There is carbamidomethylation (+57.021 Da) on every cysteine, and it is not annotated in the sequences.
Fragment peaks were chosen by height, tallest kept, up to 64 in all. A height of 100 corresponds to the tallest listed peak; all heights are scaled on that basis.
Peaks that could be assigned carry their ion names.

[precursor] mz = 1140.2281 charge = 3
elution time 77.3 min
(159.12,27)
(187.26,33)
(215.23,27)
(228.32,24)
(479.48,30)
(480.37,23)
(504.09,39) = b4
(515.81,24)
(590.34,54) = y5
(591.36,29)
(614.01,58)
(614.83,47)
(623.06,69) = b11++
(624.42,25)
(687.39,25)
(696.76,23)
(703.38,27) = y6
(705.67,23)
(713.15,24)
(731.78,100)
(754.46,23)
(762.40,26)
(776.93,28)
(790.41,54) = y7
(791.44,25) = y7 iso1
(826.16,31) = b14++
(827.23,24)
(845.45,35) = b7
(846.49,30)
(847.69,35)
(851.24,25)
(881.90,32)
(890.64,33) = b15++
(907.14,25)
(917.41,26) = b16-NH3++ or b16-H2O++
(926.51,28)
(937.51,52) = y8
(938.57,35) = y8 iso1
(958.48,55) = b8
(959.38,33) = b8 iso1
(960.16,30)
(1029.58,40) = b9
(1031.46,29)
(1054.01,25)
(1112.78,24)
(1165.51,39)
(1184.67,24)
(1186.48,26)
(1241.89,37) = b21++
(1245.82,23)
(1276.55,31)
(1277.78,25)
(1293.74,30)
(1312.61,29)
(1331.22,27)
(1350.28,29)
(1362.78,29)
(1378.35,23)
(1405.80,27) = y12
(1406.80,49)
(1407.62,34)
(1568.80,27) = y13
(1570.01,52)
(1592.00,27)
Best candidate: NHDHEVLLANTFCVEAYLQNLFSLSQLDK, high
Mods: only the fixed ones
Formula: C152H232N40O48S
Calculated mass: 3417.6663 Da
Intensity explained: 33%
From protein: Complex I assembly factor ACAD9, mitochondrial (ACAD9, Q9H845)
Taxon: Homo sapiens
Observed mass: 3417.662 Da

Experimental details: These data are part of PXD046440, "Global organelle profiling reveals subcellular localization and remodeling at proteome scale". Organisms in this study: Homo sapiens and Human coronavirus OC43. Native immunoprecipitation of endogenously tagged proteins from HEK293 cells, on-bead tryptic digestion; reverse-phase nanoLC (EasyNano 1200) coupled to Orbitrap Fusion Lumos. Conditions of this sample: strain: HEK293; material: cells. The proteins underwent trypsin digestion. MS instrument: Orbitrap Fusion Lumos | fragmentation: HCD. Low-resolution MS/MS; allow 0.5 m/z on fragment masses.